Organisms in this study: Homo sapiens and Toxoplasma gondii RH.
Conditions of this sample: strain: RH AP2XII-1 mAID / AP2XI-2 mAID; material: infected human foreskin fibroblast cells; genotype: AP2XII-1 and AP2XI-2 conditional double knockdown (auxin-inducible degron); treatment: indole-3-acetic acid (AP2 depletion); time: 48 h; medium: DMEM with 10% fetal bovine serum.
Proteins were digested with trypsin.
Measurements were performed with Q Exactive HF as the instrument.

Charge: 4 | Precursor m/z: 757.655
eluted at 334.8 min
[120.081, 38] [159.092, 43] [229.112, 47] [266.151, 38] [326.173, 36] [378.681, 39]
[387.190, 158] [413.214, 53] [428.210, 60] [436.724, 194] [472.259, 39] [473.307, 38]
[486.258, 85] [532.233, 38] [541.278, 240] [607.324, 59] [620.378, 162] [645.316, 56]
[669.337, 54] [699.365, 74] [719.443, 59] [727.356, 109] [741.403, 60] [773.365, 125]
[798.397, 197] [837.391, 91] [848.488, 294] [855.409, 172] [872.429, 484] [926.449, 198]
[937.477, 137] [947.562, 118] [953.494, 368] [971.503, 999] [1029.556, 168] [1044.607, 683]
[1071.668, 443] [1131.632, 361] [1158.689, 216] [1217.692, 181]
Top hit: QHHEIQVVPPAFQWAQSPVEVFLNVK
Chance of being right: 90%
Mods: none; Cleavages seen: 12 of 25; Order taken from the database: Q1-E4, P9-Q16, L23-K26
Marked peaks: y4+ (473.307); y5+ (620.378); y6+ (719.443); y7+ (848.488); y8+ (947.562); y9+ (1044.607); y10+ (1131.632); b4+ (532.233); b5+ (645.316); b6+ (773.365); b6++ (387.190); b7+ (872.429); b7++ (436.724); b8+ (971.503); b8++ (486.258); b6-NH3++ (378.681); b7-NH3+ (855.409); b7-NH3++ (428.210); b8-H2O+ (953.494); int. PPA (266.151); int. PVE (326.173); int. PPAFQ (541.278); int. PPAFQW (727.356); immonium F (120.081); immonium W (159.092)